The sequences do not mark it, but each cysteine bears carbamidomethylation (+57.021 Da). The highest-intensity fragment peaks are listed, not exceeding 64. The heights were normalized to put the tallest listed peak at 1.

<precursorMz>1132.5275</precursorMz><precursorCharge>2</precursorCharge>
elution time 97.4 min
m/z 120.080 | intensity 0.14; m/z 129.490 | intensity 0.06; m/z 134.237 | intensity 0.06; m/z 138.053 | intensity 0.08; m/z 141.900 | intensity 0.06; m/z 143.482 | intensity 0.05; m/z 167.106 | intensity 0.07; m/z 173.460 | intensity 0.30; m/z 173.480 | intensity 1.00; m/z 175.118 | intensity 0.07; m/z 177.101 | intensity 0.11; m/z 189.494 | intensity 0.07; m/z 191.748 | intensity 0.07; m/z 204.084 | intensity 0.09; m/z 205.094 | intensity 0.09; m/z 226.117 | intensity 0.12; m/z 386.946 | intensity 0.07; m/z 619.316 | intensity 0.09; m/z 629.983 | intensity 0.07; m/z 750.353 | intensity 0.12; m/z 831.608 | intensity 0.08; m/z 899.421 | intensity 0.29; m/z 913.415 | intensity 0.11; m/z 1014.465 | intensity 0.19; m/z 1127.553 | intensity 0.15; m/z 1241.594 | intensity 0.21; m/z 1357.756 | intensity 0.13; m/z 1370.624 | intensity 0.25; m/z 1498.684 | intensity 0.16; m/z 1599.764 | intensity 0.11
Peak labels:
120.080 immonium F
175.118 y1
177.101 a2
205.094 b2
619.316 y5
750.353 y6
899.421 y15++
913.415 y7
1014.465 y8
1127.553 y9
1241.594 y10
1370.624 y11
1498.684 y12
1599.764 y13
Leading candidate: GFFDPTTQENLTYMEMLAR
Certainty: 0.99
Elemental formula: C100H150N24O32S2
Calculated mass: 2263.0289 Da
Precursor mass error: +5.1 ppm
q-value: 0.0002
Protein's organism: Labeo rohita
Measured neutral mass: 2263.040 Da

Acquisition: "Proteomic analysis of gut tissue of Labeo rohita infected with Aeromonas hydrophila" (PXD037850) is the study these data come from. In terms of species, the sample is from Labeo rohita. Proteomic comparison of intestine tissue of Labeo rohita (rohu) infected with Aeromonas hydrophila versus PBS-injected controls, sampled 48 hours after challenge. Label-free discovery proteomics on four pooled samples per group, with targeted SRM validation. The sample: material: intestine tissue; treatment: vehicle (PBS injection); time: 48 hours post infection. Cleavage enzyme: trypsin. MS/MS on Orbitrap Fusion, fragmentation by HCD.